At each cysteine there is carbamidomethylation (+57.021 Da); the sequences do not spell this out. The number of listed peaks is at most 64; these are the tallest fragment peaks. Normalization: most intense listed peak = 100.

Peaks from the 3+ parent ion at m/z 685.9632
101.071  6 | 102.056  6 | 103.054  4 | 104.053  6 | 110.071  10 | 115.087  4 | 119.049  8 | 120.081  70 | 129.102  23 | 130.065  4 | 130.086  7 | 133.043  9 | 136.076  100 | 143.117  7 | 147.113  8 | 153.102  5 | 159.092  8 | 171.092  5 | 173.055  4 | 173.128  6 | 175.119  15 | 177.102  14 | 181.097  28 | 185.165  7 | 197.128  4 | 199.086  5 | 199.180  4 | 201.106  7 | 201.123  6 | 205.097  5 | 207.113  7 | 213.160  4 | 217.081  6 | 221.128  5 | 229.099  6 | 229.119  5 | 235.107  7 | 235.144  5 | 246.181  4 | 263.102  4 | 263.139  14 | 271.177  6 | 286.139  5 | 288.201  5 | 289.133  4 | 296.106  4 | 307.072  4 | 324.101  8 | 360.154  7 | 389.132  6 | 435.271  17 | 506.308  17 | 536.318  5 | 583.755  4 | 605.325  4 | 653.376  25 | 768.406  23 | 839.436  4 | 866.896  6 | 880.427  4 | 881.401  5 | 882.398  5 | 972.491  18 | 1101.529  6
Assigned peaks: y1 175.12, y2 288.20, y3 435.27, y4 506.31, y5 653.38, y6 768.41, y8 972.49, y9 1101.53, y14++ 866.90, b2 324.10, y2-NH3 271.18, a2 296.11, int(GF-CO) 177.10, int(PM-CO) 201.11, int(GF) 205.10, int(PM) 229.10, int(FD-CO) 235.11, int(FD) 263.10, int(CK) 289.13, int(PMC) 389.13, imm. E 102.06, imm. M 104.05, imm. F 120.08, imm. C(cam) 133.04, imm. Y 136.08
Candidates, best first:
- YCKPMCN[Deamidated]EGFDFAFLR, 90%
Theoretical neutral mass: 2054.8689 Da
Precursor mass error: -0.5 ppm
Share of listed intensity explained: 60%
Bond coverage: 9 of 15
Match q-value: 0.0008
From protein: Uncharacterized protein si:ch1073-126c3.2 (si:ch1073-126c3.2, A0A1S3SDM0)
Location: 119-134
Protein's organism: Salmo salar
Stretches of unproven order: Y1-C2, K3-N7, G9-F10

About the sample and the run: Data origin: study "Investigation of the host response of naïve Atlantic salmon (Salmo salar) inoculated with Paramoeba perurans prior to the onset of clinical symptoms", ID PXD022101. Sample organism: Salmo salar. Serum diluted in Tris/SDS buffer, reduced with DTT, FASP clean-up, iodoacetamide alkylation, trypsin digestion, C18 StageTip desalting; 60 min C18 nanoLC gradient, Q Exactive data-dependent top-12 HCD, label-free. The digesting enzyme was trypsin. Acquisition details: instrument Q Exactive, fragmentation HCD.